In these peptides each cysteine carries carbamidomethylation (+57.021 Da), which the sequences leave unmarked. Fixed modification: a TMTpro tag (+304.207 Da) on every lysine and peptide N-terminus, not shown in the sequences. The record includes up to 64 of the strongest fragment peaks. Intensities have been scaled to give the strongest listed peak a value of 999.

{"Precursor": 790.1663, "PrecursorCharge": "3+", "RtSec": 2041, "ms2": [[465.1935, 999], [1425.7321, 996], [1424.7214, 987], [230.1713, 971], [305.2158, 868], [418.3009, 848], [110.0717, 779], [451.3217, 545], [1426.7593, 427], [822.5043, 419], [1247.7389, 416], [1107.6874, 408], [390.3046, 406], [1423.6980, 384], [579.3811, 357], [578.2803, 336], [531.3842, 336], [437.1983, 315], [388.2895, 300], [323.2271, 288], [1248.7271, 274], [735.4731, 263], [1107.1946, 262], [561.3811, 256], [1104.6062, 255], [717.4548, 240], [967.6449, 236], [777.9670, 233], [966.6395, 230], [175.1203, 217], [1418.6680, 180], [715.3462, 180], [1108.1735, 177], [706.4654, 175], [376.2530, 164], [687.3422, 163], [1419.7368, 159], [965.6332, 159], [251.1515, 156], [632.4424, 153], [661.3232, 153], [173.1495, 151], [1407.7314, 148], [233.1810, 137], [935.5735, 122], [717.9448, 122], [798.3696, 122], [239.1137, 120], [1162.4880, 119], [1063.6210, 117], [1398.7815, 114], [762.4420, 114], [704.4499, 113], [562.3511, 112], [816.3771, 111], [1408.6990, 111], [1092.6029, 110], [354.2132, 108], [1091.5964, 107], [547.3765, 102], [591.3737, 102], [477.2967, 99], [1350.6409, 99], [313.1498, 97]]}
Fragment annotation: 305.22 [whole tag]; 313.15 [int. PSGA]; 390.30 [a_1]; 418.30 [b_1]; 451.32 [y_1]; 531.38 [b_2]; 561.38 [b_5++]; 562.35 [y_2-NH3]; 579.38 [y_2]; 717.45 [b_9++]; 735.47 [y_4]; 822.50 [y_5]; 1247.74 [y_10]
Match: IITGKPSGAISGVQK
Est. probability: 0.99
Calculated monoisotopic mass: 2367.4671 Da
Mass error: +4.2 ppm
Share of listed intensity explained: 28%
Protein match: Serine/threonine-protein kinase TBK1 (Tbk1, Q9WUN2)
Species: Mus musculus
Precursor neutral mass: 2367.477 Da
Order not fixed by the main ion series: T3-K5, P6-A9, G12-V13

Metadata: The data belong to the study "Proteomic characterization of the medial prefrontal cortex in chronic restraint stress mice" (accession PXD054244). Organism of origin: Mus musculus. The peptides result from digestion with trypsin. Instrument of acquisition: Orbitrap Fusion Lumos.